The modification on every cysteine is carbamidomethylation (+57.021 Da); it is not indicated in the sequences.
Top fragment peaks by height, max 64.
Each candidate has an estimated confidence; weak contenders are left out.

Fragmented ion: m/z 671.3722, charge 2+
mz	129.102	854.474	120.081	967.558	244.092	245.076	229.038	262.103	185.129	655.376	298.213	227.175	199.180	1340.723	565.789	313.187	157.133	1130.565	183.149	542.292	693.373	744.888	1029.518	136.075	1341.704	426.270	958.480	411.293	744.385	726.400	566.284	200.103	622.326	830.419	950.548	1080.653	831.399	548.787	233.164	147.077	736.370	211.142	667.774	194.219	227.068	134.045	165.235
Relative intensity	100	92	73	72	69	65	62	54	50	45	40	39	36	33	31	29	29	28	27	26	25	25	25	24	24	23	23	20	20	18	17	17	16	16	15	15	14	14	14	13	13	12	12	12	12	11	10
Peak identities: [(134.05, "y(1)"), (262.10, "y(2)"), (542.29, "b(5)"), (655.38, "b(6)"), (854.47, "b(8)"), (967.56, "b(9)"), (244.09, "y(2)-H2O"), (245.08, "y(2)-NH3"), (298.21, "int(ALL)"), (313.19, "int(LAQ)"), (426.27, "int(LLAQ)")]
Call: KDNALLAQLIQD
Reliability: firm, 99%
Backbone bonds with an ion: 6 of 11 | Protein's organism: Homo sapiens | Neutral mass: 1340.730 Da

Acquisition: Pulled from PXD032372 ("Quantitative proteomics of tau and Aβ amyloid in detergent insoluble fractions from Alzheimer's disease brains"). Species: Homo sapiens. Conditions of this sample: material: frontal cortex; clinical group: Alzheimer's disease. Proteins were digested with Lys-N. Which instrument and fragmentation? Orbitrap Eclipse and HCD.